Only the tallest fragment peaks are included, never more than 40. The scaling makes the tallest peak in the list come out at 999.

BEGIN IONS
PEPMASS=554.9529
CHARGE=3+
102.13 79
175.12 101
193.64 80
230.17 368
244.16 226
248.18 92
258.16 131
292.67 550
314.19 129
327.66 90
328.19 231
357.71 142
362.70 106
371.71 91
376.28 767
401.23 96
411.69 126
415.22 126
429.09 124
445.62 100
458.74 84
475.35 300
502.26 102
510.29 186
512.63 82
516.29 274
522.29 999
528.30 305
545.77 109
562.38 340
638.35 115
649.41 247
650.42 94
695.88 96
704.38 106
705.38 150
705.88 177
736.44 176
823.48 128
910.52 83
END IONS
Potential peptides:
1) (+229.16)-RES(+79.97)ASSSSSVK(+229.16) - 0.99
Share of listed intensity explained: 62% | Bonds covered: 8 of 10 | Observed mass: 1661.837 Da
Peaks accounted for: 193.64 b1(2+) | 230.17 cleaved tag | 258.16 b2(2+) | 292.67 b3-H3PO4(2+) | 328.19 b4-H3PO4(2+) | 371.71 b5-H3PO4(2+) | 376.28 y1 | 411.69 b5-H2O(2+) | 415.22 b6-H3PO4(2+) | 458.74 b7-H3PO4(2+) | 475.35 y2 | 502.26 b8-H3PO4(2+) | 522.29 precursor-H3PO4(3+) | 545.77 b9-H3PO4(2+) | 562.38 y3 | 649.41 y4 | 736.44 y5 | 910.52 y7

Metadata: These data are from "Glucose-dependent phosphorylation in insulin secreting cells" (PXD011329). Sample organism: Rattus norvegicus. The protease used was trypsin. The peptides were measured on LTQ Orbitrap Elite.